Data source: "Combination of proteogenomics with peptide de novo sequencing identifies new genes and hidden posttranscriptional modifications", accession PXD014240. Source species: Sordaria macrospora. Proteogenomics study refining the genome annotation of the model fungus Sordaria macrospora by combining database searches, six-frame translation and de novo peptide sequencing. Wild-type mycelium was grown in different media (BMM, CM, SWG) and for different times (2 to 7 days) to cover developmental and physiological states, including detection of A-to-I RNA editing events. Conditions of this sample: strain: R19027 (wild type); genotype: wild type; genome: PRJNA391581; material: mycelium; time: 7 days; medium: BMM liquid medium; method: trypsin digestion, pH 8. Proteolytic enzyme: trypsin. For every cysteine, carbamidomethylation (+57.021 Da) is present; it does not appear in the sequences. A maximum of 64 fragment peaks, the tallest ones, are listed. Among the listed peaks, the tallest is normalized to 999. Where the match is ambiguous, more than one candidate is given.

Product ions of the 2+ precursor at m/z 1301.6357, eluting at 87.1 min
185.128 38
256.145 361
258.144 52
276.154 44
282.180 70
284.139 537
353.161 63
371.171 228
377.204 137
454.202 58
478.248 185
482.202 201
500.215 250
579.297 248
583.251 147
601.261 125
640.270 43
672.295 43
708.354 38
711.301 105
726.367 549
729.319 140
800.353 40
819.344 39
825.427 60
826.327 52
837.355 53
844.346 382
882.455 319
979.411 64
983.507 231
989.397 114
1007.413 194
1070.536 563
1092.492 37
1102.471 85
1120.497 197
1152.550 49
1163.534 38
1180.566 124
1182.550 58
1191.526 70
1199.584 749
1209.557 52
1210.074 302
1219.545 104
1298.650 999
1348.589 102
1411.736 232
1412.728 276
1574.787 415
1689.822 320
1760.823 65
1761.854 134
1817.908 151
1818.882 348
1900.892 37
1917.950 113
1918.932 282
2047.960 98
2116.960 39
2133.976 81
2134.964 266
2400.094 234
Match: AIPWSETGADYIVESTGVFTTTEK
How sure: 0.99
Mods: none | Elemental formula: C117H176N26O41 | Bond coverage: 20 of 23 | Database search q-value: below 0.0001 | Peptide ends: one end was not made by the enzyme | Order not shown by the fragments: A1-I2, G8-A9, E23-K24
Annotated peaks: y2 = 276.15, y3 = 377.20, y4 = 478.25, y5 = 579.30, y6 = 726.37, y7 = 825.43, y8 = 882.46, y9 = 983.51, y10 = 1070.54, y11 = 1199.58, y12 = 1298.65, y13 = 1411.74, y14 = 1574.79, y15 = 1689.82, y17 = 1817.91, y18 = 1918.93, y19 = 2047.96, y20 = 2134.96, y22^2+ = 1209.56, b2 = 185.13, b3 = 282.18, b11 = 1191.53, y2-18 = 258.14, y6-18 = 708.35, y11-17 = 1182.55, y18-18 = 1900.89, y20-18 = 2116.96, y21-17^2+ = 1152.55, y22-18 = 2400.09, a11 = 1163.53, int. PW-28 = 256.15, int. PW = 284.14, int. PWS-18 = 353.16, int. PWS = 371.17, int. PWSE = 500.22, int. PWSET = 601.26, y13 iso1 = 1412.73